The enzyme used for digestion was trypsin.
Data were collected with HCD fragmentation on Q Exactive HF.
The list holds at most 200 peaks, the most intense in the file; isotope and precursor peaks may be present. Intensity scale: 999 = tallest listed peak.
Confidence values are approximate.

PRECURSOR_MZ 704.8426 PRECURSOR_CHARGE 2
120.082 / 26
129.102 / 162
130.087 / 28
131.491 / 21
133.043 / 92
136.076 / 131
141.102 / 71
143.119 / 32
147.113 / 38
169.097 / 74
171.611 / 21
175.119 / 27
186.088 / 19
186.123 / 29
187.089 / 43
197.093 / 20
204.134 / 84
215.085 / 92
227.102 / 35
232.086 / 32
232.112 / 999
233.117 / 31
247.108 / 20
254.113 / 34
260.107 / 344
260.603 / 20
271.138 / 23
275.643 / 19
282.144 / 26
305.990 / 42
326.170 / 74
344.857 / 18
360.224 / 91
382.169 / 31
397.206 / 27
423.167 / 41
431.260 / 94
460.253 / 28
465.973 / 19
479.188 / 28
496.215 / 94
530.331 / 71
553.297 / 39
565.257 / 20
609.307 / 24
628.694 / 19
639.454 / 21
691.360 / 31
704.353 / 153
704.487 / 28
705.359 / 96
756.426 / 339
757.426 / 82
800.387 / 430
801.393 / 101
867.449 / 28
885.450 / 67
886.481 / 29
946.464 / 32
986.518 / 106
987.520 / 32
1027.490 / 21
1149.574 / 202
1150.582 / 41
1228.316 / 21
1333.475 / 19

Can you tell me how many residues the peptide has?
13 residues.

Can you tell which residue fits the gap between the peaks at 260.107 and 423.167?
Delta = 163.060; match: tyrosine (Y) (residue mass 163.063).

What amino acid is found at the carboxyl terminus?
Lysine, written K.

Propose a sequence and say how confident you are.
C[Carbamidomethyl]VYTEPEVAGVGK, 99%

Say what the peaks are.
147.113	y1
204.134	y2
360.224	y4
431.260	y5
530.331	y6
756.426	y8
986.518	y10
1149.574	y11
260.107	b2
423.167	b3
129.102	y1-H2O
130.087	y1-NH3
186.123	y2-H2O
867.449	y9-H2O
133.043	a1
232.112	a2
227.102	internal EP
326.170	internal PEV
397.206	internal PEVA
553.297	internal PEVAGV
136.076	imm(Y)
233.117	a2 13C
757.426	y8 13C
987.520	y10 13C
1150.582	y11 13C

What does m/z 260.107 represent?
The m/z 260.107 peak is b2, meaning the first 2 residues (CV), charge 1+.

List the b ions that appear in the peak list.
b2 and b3.